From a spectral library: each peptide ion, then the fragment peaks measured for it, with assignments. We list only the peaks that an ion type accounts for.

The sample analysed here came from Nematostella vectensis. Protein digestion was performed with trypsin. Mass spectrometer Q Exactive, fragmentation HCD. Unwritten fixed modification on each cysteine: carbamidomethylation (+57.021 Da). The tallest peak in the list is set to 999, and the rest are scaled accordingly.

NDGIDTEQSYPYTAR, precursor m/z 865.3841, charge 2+
(136.076 113) (imm. Y),
(175.119 262) (y1),
(213.050 56) (b2-NH3),
(230.077 925) (b2),
(246.155 75) (y2),
(269.090 75) (b3-H2O),
(270.073 52) (b3-NH3),
(287.099 761) (b3),
(347.202 102) (y3),
(607.320 999) (y5),
(770.379 324) (y6),
(857.413 594) (y7),
(985.472 523) (y8),
(1114.526 190) (y9),
(1215.567 315) (y10),
(1312.589 94) (y11-H2O),
(1330.590 812) (y11)
Probability: 99%

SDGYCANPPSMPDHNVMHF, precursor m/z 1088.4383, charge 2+
(260.087 118) (b3),
(285.135 117) (y2-H2O),
(303.145 273) (y2),
(346.119 223) (internal-CAN),
(381.124 123) (internal-GYC),
(395.155 145) (a4),
(423.151 121) (b4),
(434.186 49) (y3),
(625.266 158) (internal-PPSMPD),
(636.208 108) (b6-H2O),
(694.297 90) (internal-PDHNVM),
(704.812 296) (y12^2+),
(751.235 191) (b7-NH3),
(768.264 126) (b7),
(784.353 293) (y6),
(996.433 344) (y8),
(1214.511 146) (y10),
(1311.562 263) (y11),
(1390.597 129) (y12-H2O),
(1408.613 999) (y12),
(1522.644 80) (y13)
Probability: 99%